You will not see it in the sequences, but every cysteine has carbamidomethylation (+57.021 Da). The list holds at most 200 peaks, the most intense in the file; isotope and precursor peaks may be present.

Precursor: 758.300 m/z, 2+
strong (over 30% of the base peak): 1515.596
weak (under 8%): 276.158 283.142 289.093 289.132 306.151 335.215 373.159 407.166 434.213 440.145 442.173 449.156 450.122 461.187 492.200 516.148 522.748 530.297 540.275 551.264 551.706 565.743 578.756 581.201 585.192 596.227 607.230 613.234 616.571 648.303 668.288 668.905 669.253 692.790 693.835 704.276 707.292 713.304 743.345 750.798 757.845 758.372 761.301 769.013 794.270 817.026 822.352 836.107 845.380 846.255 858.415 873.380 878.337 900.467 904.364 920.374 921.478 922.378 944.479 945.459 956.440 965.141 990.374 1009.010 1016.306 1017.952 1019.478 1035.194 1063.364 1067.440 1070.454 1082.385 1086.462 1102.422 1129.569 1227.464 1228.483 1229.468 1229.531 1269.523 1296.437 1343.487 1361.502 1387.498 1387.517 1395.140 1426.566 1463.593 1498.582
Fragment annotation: 434.213 y(3) +QMR, 920.374 y(6) +YYC, 1067.440 y(7) +F, 1227.464 y(8) +C, 1387.498 y(9) +C, 289.132 b(2) +KC, 449.156 b(3) +C, 596.227 b(4) +F, 1082.385 b(7) +YYC, 1515.596 parent
Candidate peptides:
1. KCCFYYCQMR (prob. 90%)
Mods: only the fixed ones | Chemical formula: C64H94N18O17S4 | Calculated mass: 1514.5927 Da | Cleavages seen: 5 of 9 | Source protein: WAP four-disulfide core domain protein 15A (Wfdc15a, Q8BH89) | Organism: Mus musculus | Neutral mass: 1514.585 Da | Residues the ladder does not order: Y5-C7, Q8-R10

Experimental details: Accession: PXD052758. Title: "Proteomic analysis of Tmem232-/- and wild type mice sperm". This one is from Mus musculus. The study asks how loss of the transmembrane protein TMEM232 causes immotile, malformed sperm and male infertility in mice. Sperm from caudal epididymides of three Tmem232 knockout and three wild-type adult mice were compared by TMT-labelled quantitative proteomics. Sperm lysed in 8 M urea with protease inhibitors, sonicated, BCA-quantified, trypsin-digested, TMT-labelled; UPLC coupled to timsTOF Pro; MaxQuant search against UniProt mouse. Sample conditions: material: sperm from caudal epididymis; time: 8 weeks old; multiplexed genotypes: Tmem232 knockout and wild type. Digestion of the proteins employed trypsin. The peptides were measured on timsTOF Pro. Fragment m/z values are singly charged equivalents where a charge could be assigned, and as recorded otherwise.